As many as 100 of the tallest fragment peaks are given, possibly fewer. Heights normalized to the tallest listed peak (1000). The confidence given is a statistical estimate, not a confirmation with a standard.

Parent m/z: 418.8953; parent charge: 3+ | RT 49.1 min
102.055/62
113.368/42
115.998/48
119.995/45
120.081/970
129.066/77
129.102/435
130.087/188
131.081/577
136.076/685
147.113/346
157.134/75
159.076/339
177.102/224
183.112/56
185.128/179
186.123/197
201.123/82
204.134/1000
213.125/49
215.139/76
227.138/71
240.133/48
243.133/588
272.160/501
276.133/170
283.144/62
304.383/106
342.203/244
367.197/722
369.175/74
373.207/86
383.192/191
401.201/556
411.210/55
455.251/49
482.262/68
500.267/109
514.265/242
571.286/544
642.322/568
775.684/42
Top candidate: SALEVLAGFYGK
Match confidence: confident, 99%
PTMs: none
Formula: C59H91N13O17
Share of listed intensity explained: 90%
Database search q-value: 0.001
Order not shown by the fragments: S1-A2
Peak assignments:
mz,ion
204.134,y2
120.081,F immonium
367.197,y3
136.076,Y immonium
243.133,int. LE
131.081,a2
642.322,y6
401.201,b4
571.286,y5
272.160,b3
129.102,y1-H2O
147.113,y1
159.076,b2
342.203,int. LEV
514.265,y4
186.123,y2-H2O
383.192,b4-H2O
130.087,y1-NH3
185.128,int. AL
276.133,int. AGF
500.267,b5
373.207,a4
129.066,int. AG
215.139,int. LE-CO
157.134,int. AL-CO
482.262,b5-H2O
102.055,E immonium

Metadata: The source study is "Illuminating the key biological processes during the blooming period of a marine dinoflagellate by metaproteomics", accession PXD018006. The biological source of the sample is Prorocentrum donghaiense. The sample: material: cells (field phytoplankton); setting: coastal sea, dinoflagellate bloom area; extract: tryptic peptides, high-pH reversed-phase fraction. enzyme=trypsin. Instrument: Q Exactive HF, HCD.